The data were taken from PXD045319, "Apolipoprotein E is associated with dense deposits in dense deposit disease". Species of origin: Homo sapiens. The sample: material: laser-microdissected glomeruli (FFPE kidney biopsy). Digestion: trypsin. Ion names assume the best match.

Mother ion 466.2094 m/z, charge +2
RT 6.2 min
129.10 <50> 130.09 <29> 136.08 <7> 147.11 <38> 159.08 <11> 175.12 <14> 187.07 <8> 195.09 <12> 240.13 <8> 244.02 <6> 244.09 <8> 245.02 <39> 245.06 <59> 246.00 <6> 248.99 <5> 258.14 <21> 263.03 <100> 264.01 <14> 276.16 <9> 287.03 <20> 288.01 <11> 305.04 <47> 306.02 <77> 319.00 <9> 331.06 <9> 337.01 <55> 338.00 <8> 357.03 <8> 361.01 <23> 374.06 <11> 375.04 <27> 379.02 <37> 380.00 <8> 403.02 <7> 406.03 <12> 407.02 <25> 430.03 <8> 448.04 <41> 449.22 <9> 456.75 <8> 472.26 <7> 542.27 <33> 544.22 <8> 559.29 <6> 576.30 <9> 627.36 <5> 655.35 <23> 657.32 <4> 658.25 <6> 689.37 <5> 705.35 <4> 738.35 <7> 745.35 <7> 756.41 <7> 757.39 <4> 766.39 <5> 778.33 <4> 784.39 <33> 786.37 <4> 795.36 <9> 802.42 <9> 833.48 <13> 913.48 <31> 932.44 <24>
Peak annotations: y1 at 175.12, y4 at 472.26, y5 at 559.29, y7 at 745.35, b2 at 187.07, b3 at 244.09, a2 at 159.08
Sequences that fit:
* GEGESPQ(+0.98)AR, 0.60